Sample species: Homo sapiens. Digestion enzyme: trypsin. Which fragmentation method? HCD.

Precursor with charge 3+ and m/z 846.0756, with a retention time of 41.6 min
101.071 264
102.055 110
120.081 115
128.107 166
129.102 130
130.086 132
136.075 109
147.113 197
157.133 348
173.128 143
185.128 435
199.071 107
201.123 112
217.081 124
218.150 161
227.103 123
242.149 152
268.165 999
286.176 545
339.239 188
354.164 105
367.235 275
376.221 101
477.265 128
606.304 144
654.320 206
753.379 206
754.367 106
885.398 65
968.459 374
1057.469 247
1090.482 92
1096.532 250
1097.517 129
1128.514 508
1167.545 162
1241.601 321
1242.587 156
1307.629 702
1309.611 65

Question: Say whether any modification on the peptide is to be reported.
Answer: Yes, the following: acetylation on the N-terminus.

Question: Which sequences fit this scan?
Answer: [Acetyl]-LSELDDRADALQAGASQFETSAAK [confident]

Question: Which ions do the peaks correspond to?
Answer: 101.071 = Q immonium; 102.055 = E immonium; 120.081 = F immonium; 128.107 = a1; 129.102 = y1-18; 130.086 = y1-17; 147.113 = y1; 201.123 = y2-17; 218.150 = y2; 354.164 = b3-18; 376.221 = y4; 477.265 = y5; 606.304 = y6; 753.379 = y7; 968.459 = y9; 1057.469 = b9; 1096.532 = y11; 1128.514 = b10; 1167.545 = y12; 1241.601 = b11